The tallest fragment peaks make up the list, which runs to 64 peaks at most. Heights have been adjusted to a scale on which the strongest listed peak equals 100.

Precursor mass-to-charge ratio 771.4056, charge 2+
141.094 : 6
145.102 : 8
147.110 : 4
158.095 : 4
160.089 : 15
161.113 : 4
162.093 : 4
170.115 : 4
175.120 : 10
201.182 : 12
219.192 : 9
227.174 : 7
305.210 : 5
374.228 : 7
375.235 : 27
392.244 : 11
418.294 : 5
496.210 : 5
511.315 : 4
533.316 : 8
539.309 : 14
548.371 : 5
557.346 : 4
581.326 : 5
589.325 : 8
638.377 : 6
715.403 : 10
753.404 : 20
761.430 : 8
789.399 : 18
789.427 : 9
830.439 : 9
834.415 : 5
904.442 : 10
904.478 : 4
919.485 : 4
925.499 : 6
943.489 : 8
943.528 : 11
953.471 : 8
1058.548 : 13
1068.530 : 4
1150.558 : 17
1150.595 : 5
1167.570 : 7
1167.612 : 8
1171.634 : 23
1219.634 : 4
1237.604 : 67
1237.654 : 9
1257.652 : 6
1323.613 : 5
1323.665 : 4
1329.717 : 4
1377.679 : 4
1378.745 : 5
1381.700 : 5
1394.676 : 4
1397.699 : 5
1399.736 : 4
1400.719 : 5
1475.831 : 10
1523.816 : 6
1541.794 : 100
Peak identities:
175.120: y1 +R
375.235: y3 +VT
589.325: y5 +VD
789.399: y7 +AE
904.442: y8 +D
1150.558: y10 +FV
392.244: b1 +(itraq8)-S
539.309: b2 +F
638.377: b3 +V
753.404: b4 +D
953.471: b6 +AE
1167.570: b8 +VD
158.095: y1-NH3
511.315: a2
1541.794: parent
305.210: intact tag
Putative peptide: (itraq8)-SFVDAEVDVTR, 0.99
Mods: an iTRAQ 8-plex tag on the N-terminus
Formula: C60[13C]7H108N17[15N]O23
Calculated monoisotopic mass: 1540.8040 Da
Precursor mass error: -4.8 ppm
Bond coverage: 7 of 10
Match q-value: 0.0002
Neutral mass: 1540.797 Da
Order not fixed by the main ion series: A5-E6, V7-D8, V9-T10

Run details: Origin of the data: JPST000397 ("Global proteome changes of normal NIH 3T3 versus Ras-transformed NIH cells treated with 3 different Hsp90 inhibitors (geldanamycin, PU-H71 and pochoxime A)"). organism=Mus musculus. Conditions of this sample: material: cultured fibroblast cells; time: 24 h treatment; medium: DMEM with 10% fetal bovine serum; mixed in run: normal NIH-3T3 and Ras-transformed NIH-3T3 cells treated with vehicle (DMSO), geldanamycin, PU-H71 or pochoxime A. For digestion, trypsin was used. MS used: TripleTOF 5600.